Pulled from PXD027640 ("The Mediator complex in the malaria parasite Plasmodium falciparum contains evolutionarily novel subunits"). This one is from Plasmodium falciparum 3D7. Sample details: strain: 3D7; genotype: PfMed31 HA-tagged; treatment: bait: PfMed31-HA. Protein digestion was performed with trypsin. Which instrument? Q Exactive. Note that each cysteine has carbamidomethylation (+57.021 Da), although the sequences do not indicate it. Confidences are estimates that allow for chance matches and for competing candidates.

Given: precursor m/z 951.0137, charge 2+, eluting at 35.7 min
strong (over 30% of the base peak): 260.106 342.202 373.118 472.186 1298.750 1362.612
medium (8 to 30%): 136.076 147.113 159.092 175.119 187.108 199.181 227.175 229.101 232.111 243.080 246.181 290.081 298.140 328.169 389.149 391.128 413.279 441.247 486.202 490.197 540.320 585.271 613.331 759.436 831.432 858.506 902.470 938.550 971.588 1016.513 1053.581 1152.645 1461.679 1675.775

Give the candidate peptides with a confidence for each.
VCETIPMVLVGNKVDVK
Certainty: 99%

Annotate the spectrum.
147.11: y1, 229.10: internal PM, 232.11: a2, 246.18: y2, 260.11: b2, 290.08: internal CE, 328.17: internal PMV, 373.12: internal CET-H2O, 389.15: b3, 391.13: internal CET, 472.19: b4-H2O, 490.20: b4, 540.32: internal PMVLV, 585.27: b5-H2O, 759.44: y7, 858.51: y8, 971.59: y9, 1298.75: y12

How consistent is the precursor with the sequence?
The computed m/z is 951.0154; the error is therefore -1.8 ppm.

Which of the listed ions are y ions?
y1, y2, y7, y8, y9 and y12.